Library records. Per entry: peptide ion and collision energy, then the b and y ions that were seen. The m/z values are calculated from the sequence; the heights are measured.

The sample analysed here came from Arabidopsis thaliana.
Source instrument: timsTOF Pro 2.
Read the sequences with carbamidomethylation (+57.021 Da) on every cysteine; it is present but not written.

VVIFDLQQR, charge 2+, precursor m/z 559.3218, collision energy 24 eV
544.320 67 (y(4))
574.324 38 (b(5))
659.347 65 (y(5))
806.416 100 (y(6))
919.500 50 (y(7))
1018.568 13 (y(8))

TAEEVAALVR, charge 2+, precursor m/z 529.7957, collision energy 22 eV
302.135 78 (b(3))
387.271 92 (y(3))
431.177 75 (b(4))
458.309 73 (y(4))
529.346 50 (y(5))
530.246 93 (b(5))
601.283 82 (b(6))
628.414 100 (y(6))
757.457 67 (y(7))
785.404 77 (b(8))
886.499 83 (y(8))
957.536 59 (y(9))

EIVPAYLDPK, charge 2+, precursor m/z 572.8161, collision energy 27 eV
243.134 79 (b(2))
244.166 68 (y(2))
635.340 91 (y(5))
706.377 100 (y(6))
803.430 56 (y(7))
902.498 47 (y(8))

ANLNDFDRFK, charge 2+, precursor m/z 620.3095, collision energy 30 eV
299.171 100 (b(3))
450.282 52 (y(3))
528.241 56 (b(5))
712.378 51 (y(5))
827.405 53 (y(6))
941.448 62 (y(7))
1054.532 55 (y(8))
1093.506 76 (b(9))

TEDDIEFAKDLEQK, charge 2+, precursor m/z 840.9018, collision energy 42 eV
461.151 30 (b(4))
574.235 45 (b(5))
632.325 72 (y(5))
703.278 100 (b(6))
760.420 25 (y(6))
831.457 81 (y(7))
978.525 51 (y(8))
1107.568 22 (y(9))
1220.652 25 (y(10))
1277.590 22 (b(11))

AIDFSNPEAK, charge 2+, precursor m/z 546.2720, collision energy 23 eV
300.155 50 (b(3))
444.245 100 (y(4))
558.288 88 (y(5))
645.320 98 (y(6))
648.299 97 (b(6))
792.389 63 (y(7))
907.416 92 (y(8))
945.431 60 (b(9))

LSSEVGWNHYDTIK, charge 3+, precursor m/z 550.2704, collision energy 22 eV
476.271 91 (y(4))
567.272 80 (y(9)^2)
616.807 100 (y(10)^2)
681.328 80 (y(11)^2)
724.844 89 (y(12)^2)
751.849 16 (b(13)^2)
768.360 75 (y(13)^2)
776.394 90 (y(6))
1133.537 24 (y(9))

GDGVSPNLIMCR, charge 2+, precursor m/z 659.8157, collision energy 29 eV
329.146 59 (b(4))
416.178 100 (b(5))
466.190 80 (y(3))
513.230 74 (b(6))
579.274 15 (y(4))
692.358 49 (y(5))
740.357 40 (b(8))
806.401 45 (y(6))
903.454 32 (y(7))
990.486 68 (y(8))
1146.576 31 (y(10))